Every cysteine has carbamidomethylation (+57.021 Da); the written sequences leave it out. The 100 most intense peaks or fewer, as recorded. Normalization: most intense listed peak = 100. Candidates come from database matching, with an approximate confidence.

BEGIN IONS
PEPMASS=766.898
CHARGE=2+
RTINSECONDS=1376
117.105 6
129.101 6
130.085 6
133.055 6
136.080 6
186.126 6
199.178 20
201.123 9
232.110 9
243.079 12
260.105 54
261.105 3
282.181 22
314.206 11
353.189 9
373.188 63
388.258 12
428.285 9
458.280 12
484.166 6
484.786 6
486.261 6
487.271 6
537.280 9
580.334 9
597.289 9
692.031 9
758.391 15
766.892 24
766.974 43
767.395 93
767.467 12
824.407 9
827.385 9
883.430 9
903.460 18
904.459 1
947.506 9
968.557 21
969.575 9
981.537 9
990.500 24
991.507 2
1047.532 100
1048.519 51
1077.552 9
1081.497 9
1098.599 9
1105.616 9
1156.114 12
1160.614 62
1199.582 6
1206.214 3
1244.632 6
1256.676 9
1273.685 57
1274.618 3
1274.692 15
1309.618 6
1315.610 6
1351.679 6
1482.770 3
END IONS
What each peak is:
y1-H2O: 129.101
y1-NH3: 130.085
y2-NH3: 201.123
a2: 232.110
b2: 260.105
b3: 373.188
y4: 388.258
parent-NH3^2+: 758.391
parent^2+: 766.892
y9: 903.460
y9 13C: 904.459
y10: 990.500
y10 13C: 991.507
y11: 1047.532
y12: 1160.614
y13-NH3: 1256.676
y13: 1273.685
y13 13C: 1274.692
Assignment: VCIIGSGNWGTAVAK (confidence 0.90)
Formula: C67H109N19O20S | Calculated mass: 1531.7817 Da | Matched intensity: 47% | Cleavages seen: 6 of 14 | Order taken from the database: V1-C2, G7-T11, A12-K15

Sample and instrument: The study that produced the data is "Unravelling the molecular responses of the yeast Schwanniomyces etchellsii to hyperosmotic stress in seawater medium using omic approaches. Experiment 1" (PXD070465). Experimental condition: organism: Schwanniomyces etchellsii; strain: CECT 11406; material: yeast cells. The digesting enzyme was trypsin. Run on TripleTOF 6600+.